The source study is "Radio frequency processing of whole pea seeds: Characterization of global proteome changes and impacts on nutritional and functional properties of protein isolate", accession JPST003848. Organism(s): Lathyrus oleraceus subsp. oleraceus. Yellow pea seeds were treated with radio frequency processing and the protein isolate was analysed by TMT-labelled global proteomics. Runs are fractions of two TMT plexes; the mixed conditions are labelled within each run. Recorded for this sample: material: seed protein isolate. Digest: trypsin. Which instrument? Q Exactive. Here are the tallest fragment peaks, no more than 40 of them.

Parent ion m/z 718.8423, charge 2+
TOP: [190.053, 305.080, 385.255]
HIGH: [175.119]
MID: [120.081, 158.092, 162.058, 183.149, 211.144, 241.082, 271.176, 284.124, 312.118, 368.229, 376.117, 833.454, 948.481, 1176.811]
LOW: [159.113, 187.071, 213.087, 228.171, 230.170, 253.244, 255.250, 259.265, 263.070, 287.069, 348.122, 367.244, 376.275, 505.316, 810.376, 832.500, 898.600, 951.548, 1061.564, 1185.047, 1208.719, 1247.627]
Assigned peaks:
120.081,Imm-F
158.092,y1-NH3
162.058,a1
175.119,y1
183.149,int(PL-CO)
187.071,int(DA)
190.053,b1
211.144,int(PL)
213.087,int(DP)
241.082,b2-CH4SO
271.176,y2-NH3
287.069,b2-H2O
305.080,b2
312.118,b3-CH4SO
348.122,a3
367.244,y3-H2O
368.229,y3-NH3
376.117,b3
385.255,y3
833.454,y7
948.481,y8
1061.564,y9
1247.627,y11
Peptide matches: {"[+42.0106]-M[+15.9949]DAIDSVFDPLR": 0.99}
PTMs: acetylation on the N-terminus and oxidation on M1
Formula: C62H97N15O22S
Calculated mass: 1435.6653 Da
Intensity explained: 87%
Protein's organism: Pisum sativum
Stretches of unproven order: S6-D9, P10-L11